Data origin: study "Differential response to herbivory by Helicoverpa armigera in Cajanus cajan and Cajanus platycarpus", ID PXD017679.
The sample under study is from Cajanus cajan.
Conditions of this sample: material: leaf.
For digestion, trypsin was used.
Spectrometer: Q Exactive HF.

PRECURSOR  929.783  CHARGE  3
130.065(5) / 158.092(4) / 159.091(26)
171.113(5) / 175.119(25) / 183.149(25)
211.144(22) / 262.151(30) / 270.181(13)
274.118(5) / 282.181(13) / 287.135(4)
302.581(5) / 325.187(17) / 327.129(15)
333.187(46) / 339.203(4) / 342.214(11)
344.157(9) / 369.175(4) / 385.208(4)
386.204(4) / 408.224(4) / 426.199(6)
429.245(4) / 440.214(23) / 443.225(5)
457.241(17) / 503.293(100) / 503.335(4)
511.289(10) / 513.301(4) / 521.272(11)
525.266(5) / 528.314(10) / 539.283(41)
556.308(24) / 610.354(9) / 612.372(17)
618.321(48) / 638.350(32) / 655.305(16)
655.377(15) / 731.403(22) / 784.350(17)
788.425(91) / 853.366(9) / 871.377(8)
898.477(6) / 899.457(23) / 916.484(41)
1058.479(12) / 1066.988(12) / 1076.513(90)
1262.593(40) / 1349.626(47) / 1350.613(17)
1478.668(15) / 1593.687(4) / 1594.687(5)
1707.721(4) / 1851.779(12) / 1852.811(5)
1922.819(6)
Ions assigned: y1 +R = 175.12; y2 +S = 262.15; y3 +A = 333.19; y5 +GL = 503.29; y6 +D = 618.32; y7 +L = 731.40; y8 +G = 788.43; y9 +Q = 916.48; y10 +C(cam) = 1076.51; y11 +W = 1262.59; y12 +S = 1349.63; y13 +E = 1478.67; y14 +D = 1593.69; y17 +GSN = 1851.78; y18 +A = 1922.82; y20 2+ +PL = 1066.99; b3 +VDK(carb) = 386.20; b4 +G = 443.23; b5 +L = 556.31; b6 +V = 655.38; y1-NH3 = 158.09; y4-NH3 = 429.25; y9-H2O = 898.48; y9-NH3 = 899.46; y20-NH3 2+ = 1058.48; b3-NH3 = 369.18; b4-NH3 = 426.20; b5-NH3 = 539.28; b6-NH3 = 638.35; a5 = 528.31; GL internal = 171.11; PL-CO internal = 183.15; PL internal = 211.14; GLV internal = 270.18; SW internal = 274.12; PLA internal = 282.18; DK(carb) internal = 287.14; PLAG internal = 339.20; K(carb)GL internal = 342.21; DK(carb)G internal = 344.16; DK(carb)GL internal = 457.24; immonium W = 159.09; y14 isotope = 1594.69
Candidates, best first:
  VDK(carb)GLVPLAGSNDESWC(cam)QGLDGLASR (confidence 90%)
PTMs: carbamylation on K3 and carbamidomethylation on C17; Monoisotopic mass: 2786.3294 Da; Share of listed intensity explained: 82%; Neutral mass: 2786.327 Da; Order not fixed by the main ion series: V1-K3, P7-L8, G10-N12, G22-L23